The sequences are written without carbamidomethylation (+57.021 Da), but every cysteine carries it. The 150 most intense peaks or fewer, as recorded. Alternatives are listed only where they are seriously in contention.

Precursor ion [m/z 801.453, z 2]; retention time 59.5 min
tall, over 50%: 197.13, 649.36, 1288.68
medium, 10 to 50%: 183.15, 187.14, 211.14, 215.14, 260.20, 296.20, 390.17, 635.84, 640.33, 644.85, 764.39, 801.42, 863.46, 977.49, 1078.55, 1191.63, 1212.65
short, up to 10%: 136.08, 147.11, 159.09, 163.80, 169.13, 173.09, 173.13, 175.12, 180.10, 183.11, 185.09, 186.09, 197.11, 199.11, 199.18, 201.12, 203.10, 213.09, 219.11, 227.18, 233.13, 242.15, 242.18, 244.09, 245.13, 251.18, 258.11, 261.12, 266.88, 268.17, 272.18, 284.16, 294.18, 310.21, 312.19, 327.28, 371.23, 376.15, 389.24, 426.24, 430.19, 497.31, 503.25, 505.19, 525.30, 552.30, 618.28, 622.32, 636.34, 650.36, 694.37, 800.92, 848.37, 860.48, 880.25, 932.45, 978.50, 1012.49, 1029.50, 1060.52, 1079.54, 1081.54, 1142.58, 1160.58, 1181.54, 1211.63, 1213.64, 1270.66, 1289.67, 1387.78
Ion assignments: y5 649.36; y11 1288.68; b2-H2O 197.13; y9 1078.55; int(PL-CO) 183.15; b2 215.14; y11^2 644.85; int(PLTNVD) 640.33; y6 764.39; int(PL) 211.14; y10 1191.63; y8 977.49; int(PYE) 390.17; b3-H2O 296.20; y11-H2O^2 635.84; y2 260.20; a2 187.14; y7 863.46; y1 147.11; int(PYEL) 503.25; int(PLT) 312.19; imm(Y) 136.08; int(PLTNV) 525.30; int(TV) 201.12; int(TV-CO) 173.13; y5 isotope 650.36; int(PLTN) 426.24; int(PY) 261.12; int(DP) 213.09; y3 389.24; y11-H2O 1270.66; y3-H2O 371.23; int(DPYE) 505.19; int(DPY) 376.15; y8 isotope 978.50; int(DP-CO) 185.09; int(PY-CO) 233.13; int(PLT-H2O) 294.18; y4 552.30; y12^2 694.37; y11-H2O^2 isotope 636.34; y2-H2O 242.18; int(VPL) 310.21; int(TV-H2O) 183.11
Peptide: ITVPLTNVDPYELK - probable
Intensity explained: 79%; Cleavages seen: 12 of 13; Observed mass: 1600.891 Da

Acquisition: Protease for the digest: trypsin. Instrument of acquisition: Orbitrap Fusion Lumos.